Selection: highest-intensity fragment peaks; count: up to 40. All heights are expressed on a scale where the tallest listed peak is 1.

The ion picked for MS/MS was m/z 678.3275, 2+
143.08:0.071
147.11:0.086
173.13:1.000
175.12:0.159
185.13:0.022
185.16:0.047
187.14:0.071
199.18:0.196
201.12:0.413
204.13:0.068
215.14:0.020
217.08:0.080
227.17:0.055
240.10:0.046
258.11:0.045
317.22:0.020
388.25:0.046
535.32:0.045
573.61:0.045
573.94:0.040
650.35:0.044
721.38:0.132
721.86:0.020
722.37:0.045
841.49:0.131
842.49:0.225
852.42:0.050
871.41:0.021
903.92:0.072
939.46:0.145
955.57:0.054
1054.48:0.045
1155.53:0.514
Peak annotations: 147.11 = y1; 173.13 = a2; 185.13 = internal AL; 201.12 = b2; 204.13 = y2; 217.08 = internal TD; 317.22 = y3; 388.25 = y4; 535.32 = y5; 650.35 = y6; 721.38 = y7; 852.42 = y8; 939.46 = y9; 1054.48 = y10; 1155.53 = y11
Plausible peptides:
  TVTDSMADFALGK (99%)
Modified residues: none; Mass error: -2.5 ppm; Bonds covered: 11 of 12; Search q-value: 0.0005; Observed mass: 1354.640 Da; Order not fixed by the main ion series: T1-V2

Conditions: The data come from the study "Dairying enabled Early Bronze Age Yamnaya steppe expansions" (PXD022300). The sample: organism: Homo sapiens; material: dental calculus (ancient). Proteolysis was carried out with trypsin. For these measurements the instrument was Q Exactive HF.